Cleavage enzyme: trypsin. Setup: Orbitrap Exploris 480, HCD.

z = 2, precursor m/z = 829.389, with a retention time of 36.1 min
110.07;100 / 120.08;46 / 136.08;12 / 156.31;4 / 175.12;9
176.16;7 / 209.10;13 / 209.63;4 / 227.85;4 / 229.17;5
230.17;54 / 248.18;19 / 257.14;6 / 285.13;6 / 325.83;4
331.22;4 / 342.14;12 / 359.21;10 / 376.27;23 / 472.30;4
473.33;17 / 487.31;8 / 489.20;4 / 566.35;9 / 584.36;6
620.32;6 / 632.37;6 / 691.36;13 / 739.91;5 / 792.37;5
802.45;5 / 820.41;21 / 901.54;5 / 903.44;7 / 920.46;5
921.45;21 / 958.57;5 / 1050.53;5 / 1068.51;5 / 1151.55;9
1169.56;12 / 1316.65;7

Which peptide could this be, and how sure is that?
#1 (+229.16)-EFNAETFTFHAD, near certain

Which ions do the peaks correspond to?
imm H = 110.07, imm F = 120.08, internal HA = 209.10, tag ion = 230.17, internal FH-CO = 257.14, internal FH = 285.13, a1+ = 331.22, y3+ = 342.14, b1+ = 359.21, y4+ = 489.20, b3+ = 620.32, b4+ = 691.36, b5+ = 820.41, b6-H2O+ = 903.44, b6+ = 921.45, b7-H2O+ = 1050.53, b7+ = 1068.51, b8-H2O+ = 1151.55, b8+ = 1169.56, b9+ = 1316.65

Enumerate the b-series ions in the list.
b1, b3, b4, b5, b6, b7, b8 and b9.